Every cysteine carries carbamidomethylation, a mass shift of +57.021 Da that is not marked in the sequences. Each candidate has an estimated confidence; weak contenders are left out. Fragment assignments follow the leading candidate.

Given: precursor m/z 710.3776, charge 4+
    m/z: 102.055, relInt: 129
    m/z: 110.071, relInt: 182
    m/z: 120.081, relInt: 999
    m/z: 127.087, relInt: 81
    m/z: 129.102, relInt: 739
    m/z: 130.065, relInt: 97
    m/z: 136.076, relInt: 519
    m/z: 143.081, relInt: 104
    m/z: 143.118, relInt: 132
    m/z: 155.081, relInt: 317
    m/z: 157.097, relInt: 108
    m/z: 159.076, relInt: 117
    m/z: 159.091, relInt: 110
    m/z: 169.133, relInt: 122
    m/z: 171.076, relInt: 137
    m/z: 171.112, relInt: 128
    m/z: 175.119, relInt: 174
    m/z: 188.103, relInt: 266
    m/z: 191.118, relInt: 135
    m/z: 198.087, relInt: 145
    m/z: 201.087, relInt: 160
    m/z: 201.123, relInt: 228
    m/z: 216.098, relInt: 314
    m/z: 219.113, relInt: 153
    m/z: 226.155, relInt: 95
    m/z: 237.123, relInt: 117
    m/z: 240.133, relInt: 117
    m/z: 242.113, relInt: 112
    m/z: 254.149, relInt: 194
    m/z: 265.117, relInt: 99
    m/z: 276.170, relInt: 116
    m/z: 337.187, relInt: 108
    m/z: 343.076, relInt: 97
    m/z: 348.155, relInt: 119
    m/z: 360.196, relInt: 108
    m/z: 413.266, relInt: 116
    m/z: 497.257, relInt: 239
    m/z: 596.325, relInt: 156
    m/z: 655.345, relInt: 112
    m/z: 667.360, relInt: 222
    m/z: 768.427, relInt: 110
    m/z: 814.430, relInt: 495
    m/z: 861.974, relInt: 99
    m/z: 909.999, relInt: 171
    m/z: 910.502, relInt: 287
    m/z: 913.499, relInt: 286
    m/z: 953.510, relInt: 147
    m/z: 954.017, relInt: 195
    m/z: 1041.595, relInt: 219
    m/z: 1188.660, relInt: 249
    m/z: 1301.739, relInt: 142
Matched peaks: 175.119 = y1 +R; 360.196 = y3 +QG; 497.257 = y4 +H; 596.325 = y5 +V; 667.360 = y6 +A; 814.430 = y7 +F; 913.499 = y8 +V; 1041.595 = y9 +K; 1188.660 = y10 +F; 1301.739 = y11 +L; 909.999 = y16^2; 953.510 = y17^2 +S; 216.098 = b2 +NT; 198.087 = b2-18; 188.103 = a2; 127.087 = PG-28 internal; 129.102 = GV-28 internal; 143.118 = GL-28 internal; 155.081 = PG internal; 157.097 = GV internal; 159.076 = TG internal; 171.112 = GL internal; 191.118 = FA-28 internal; 201.087 = AE internal; 201.123 = VT internal; 219.113 = FA internal; 237.123 = TY-28 internal; 242.113 = SPG internal; 254.149 = PGV internal; 265.117 = TY internal; 276.170 = FK internal; 348.155 = FAE internal; 102.055 = imm. E; 110.071 = imm. H; 120.081 = imm. F; 136.076 = imm. Y; 910.502 = y16^2+i; 954.017 = y17^2+i
Candidates:
#1 NTFAEVTGLSPGVTYLFKVFAVHQGR (99%)
Mods: none | Monoisotopic mass: 2837.4864 Da | Precursor mass error: -1.8 ppm | Explained intensity: 86% | Bonds covered: 13 of 25 | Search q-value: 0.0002 | Protein match: Fibronectin (Fn1, P04937) | Location: 958-983 | Order not fixed by the main ion series: N1-T2, F3-L9, P11-Y15, Q24-G25

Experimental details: Sample origin: Rattus norvegicus. Conditions of this sample: method: nanoLC-MS/MS, data-dependent acquisition, label-free. Protease: trypsin.